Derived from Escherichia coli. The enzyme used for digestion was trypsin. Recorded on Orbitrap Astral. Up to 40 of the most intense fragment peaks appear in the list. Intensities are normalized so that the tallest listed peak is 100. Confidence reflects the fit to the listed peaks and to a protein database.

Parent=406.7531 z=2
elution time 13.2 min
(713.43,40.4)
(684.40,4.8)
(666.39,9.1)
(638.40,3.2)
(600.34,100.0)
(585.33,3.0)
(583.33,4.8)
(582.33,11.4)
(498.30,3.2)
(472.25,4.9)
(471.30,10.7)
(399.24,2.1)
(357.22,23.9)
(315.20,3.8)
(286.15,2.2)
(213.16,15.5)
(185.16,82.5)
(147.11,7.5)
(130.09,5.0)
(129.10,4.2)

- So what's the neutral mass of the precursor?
  Neutral mass = 2 × (m/z − 1.00728) = 811.492 Da.

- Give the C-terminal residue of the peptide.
  Lysine, symbol K.

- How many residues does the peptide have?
  Its length is 7 residues.

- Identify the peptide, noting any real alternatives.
  VIERPAK (99%)

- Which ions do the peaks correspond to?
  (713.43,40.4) y6
(684.40,4.8) ?
(666.39,9.1) b6
(638.40,3.2) a6
(600.34,100.0) y5
(585.33,3.0) ?
(583.33,4.8) ?
(582.33,11.4) y5-H2O
(498.30,3.2) b4
(472.25,4.9) ?
(471.30,10.7) y4
(399.24,2.1) ?
(357.22,23.9) y6++
(315.20,3.8) y3
(286.15,2.2) ER internal
(213.16,15.5) b2
(185.16,82.5) a2
(147.11,7.5) y1
(130.09,5.0) y1-NH3
(129.10,4.2) y1-H2O

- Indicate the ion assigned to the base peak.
  m/z 600.34 = y5; the last 5 residues (ERPAK), charge 1+.

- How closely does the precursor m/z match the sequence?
  Compared with the calculated m/z (406.7531), the error amounts to +0.1 ppm.

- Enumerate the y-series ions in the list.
  y1, y3, y4, y5 and y6.

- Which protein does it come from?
  Small ribosomal subunit protein uS3 (rpsC, P0A7V5), residues 56 to 62.